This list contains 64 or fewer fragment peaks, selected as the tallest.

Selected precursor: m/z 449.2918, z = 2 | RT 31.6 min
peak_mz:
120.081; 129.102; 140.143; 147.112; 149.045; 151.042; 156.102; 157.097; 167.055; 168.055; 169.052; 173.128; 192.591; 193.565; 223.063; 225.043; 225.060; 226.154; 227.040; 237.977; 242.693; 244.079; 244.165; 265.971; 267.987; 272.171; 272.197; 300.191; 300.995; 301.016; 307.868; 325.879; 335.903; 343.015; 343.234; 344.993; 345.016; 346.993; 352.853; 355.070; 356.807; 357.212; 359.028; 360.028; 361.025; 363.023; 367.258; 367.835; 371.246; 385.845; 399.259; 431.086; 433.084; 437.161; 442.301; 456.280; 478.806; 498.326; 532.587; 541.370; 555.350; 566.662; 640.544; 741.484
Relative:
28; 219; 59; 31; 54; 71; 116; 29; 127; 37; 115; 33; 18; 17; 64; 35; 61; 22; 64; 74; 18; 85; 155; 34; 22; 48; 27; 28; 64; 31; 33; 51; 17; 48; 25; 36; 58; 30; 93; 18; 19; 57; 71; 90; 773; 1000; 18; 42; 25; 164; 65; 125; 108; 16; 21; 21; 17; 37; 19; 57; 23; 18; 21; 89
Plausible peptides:
#1 GVK[Lactyl]VVVPK	0.40
Matched peaks: y1 = 147.112, y2 = 244.165, y3 = 343.234, y4 = 442.301, y5 = 541.370, y6 = 741.484, y6^2 = 371.246, b2 = 157.097, b3 = 357.212, b4 = 456.280, b5 = 555.350, y2-H2O = 226.154, a2 = 129.102

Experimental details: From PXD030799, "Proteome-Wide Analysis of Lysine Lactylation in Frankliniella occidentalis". Taxon: Frankliniella sp. BIOUG14947-G11. Whole thrips ground in liquid nitrogen, urea lysis, TCA precipitation, trypsin digestion, anti-L-lactyllysine antibody immunoaffinity enrichment; nanoLC reversed-phase C18, 60 min gradient, Orbitrap data-dependent MS/MS (HCD). Sample conditions: material: whole insect; extract: anti-lactyllysine immunoaffinity enrichment. The enzyme used for digestion was trypsin. Spectra from Q Exactive HF, fragmentation method HCD.